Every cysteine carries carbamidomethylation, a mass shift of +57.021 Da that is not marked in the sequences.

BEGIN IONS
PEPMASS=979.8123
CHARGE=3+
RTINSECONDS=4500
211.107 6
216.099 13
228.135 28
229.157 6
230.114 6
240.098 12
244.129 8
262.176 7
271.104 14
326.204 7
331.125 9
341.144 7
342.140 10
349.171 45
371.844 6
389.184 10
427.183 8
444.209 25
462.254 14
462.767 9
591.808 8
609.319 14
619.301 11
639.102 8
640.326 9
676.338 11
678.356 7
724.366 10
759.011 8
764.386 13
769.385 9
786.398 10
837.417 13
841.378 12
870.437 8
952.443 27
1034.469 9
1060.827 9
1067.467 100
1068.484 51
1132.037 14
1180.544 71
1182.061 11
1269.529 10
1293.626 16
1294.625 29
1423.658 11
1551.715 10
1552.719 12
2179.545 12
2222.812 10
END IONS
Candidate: DDLKIN[Deamidated]TDITGAKEELLDDNNFISDK, 80%; else DDLKINTDITGAKEELLDDNNFISDK isolated at M+1, 10%
From protein: Zinc finger protein 644 (ZNF644, Q9H582)
Precursor neutral mass: 2936.415 Da
Annotated peaks for the leading candidate: 230.11 = internal TGA | 244.13 = y2-H2O | 349.17 = y3 | 462.25 = y4 | 609.32 = y5 | 837.42 = y7 | 870.44 = b16-H2O^2 | 952.44 = y8 | 1067.47 = y9 | 1180.54 = y10 | 1293.63 = y11 | 1551.72 = y13 | 1552.72 = y13 13C

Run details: Biological source: Homo sapiens. The spectra were recorded with HCD fragmentation.